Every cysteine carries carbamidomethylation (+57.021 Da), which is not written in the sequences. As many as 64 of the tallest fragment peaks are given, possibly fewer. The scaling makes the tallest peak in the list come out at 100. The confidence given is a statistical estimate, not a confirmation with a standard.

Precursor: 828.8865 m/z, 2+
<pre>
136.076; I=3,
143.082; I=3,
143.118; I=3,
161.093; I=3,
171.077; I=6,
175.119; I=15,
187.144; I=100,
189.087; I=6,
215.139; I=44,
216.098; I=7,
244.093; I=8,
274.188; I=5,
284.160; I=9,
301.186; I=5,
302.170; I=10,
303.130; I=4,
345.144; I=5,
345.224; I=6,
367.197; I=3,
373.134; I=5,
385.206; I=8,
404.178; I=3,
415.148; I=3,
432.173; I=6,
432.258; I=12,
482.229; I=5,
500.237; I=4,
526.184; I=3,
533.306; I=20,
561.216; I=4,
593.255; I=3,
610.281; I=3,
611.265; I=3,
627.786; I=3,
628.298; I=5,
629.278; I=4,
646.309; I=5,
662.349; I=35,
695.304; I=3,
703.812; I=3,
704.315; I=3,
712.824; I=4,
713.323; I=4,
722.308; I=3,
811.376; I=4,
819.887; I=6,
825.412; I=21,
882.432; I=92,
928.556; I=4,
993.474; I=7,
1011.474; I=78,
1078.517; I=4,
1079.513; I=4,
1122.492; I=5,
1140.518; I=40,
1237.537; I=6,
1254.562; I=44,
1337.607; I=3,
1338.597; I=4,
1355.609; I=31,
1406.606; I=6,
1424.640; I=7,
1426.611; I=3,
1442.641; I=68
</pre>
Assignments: y1 +R at 175.119 | y2 +V at 274.188 | y3 +A at 345.224 | y4 +S at 432.258 | y5 +T at 533.306 | y6 +E at 662.349 | y7 +Y at 825.412 | y8 +G at 882.432 | y9 +E at 1011.474 | y10 +E at 1140.518 | y11 +N at 1254.562 | y11(2+) at 627.786 | y12 +T at 1355.609 | y13 +S at 1442.641 | b2 +TL at 215.139 | b3 +S at 302.170 | b6 +TNE at 646.309 | y9-H2O at 993.474 | y11-NH3 at 1237.537 | y12-H2O at 1337.607 | y13-H2O at 1424.640 | y13-H2O(2+) at 712.824 | b3-H2O at 284.160 | b4-H2O at 385.206 | b5-NH3 at 500.237 | b6-H2O at 628.298 | b6-NH3 at 629.278 | a2 at 187.144 | parent-H2O(2+) at 819.887 | ST-CO internal at 161.093 | ST-H2O internal at 171.077 | ST internal at 189.087 | TN internal at 216.098 | NE internal at 244.093 | STN internal at 303.130 | NEE internal at 373.134 | STNE internal at 432.173 | imm(Y) at 136.076 | y13-H2O(2+) M+1 at 713.323
Assignment: TLSTNEEGYETSAVR
Estimated probability: 99%
Also possible: n/a
Elemental formula: C68H109N19O29
Monoisotopic mass: 1655.7639 Da
Backbone bonds with an ion: 13 of 14
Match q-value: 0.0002
Taxon: Aspergillus oryzae
Residues whose order the peaks leave open: T1-L2

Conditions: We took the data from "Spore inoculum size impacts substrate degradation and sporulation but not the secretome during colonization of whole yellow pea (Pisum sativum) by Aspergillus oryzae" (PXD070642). Organisms in this study: Lathyrus oleraceus and Aspergillus oryzae RIB40. Experimental condition: material: aqueous extract of colonized pea; time: 7 days; medium: whole yellow pea (solid-state fermentation). The proteins had been digested by trypsin. The instrument in this experiment was Orbitrap Exploris 480.